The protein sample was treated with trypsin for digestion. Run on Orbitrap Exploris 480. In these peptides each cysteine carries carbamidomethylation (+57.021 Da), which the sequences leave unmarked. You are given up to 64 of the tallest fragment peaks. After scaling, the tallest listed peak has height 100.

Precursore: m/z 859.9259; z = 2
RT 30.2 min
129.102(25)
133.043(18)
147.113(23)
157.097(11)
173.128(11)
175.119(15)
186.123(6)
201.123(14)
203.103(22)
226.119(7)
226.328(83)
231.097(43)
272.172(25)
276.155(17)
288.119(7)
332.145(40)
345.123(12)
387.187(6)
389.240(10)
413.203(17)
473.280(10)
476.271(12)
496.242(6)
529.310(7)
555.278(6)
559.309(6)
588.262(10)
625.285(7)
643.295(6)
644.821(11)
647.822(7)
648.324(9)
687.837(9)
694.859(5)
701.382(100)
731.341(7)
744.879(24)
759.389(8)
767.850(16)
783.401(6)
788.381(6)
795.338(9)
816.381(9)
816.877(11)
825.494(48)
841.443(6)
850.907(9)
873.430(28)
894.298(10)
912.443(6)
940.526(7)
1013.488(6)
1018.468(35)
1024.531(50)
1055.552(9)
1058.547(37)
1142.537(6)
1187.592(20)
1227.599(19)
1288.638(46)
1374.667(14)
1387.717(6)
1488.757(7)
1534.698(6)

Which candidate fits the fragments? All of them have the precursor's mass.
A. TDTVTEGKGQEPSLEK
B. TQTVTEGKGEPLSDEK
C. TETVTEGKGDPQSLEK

Best fit: C
The b and y ion matches total 4 for A, 3 for B and 16 for C.

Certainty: near certain
Assignments:
* 701.382 = y6
* 1288.638 = y12
* 231.097 = b2
* 332.145 = b3
* 1058.547 = y10
* 1018.468 = b10
* 873.430 = y8
* 129.102 = y1-H2O
* 744.879 = y14(2+)
* 147.113 = y1
* 203.103 = a2
* 1187.592 = y11
* 413.203 = b4-H2O
* 276.155 = y2
* 201.123 = int(TV)
* 476.271 = y4
* 644.821 = y12(2+)
* 173.128 = int(TV-CO)
* 389.240 = y3
* 1488.757 = y14
* 288.119 = int(TEG)
* 226.119 = int(PQ)
* 1387.717 = y13
* 555.278 = int(PQSLE)
* 643.295 = b6-H2O
* 387.187 = int(VTEG)
* 186.123 = int(GK)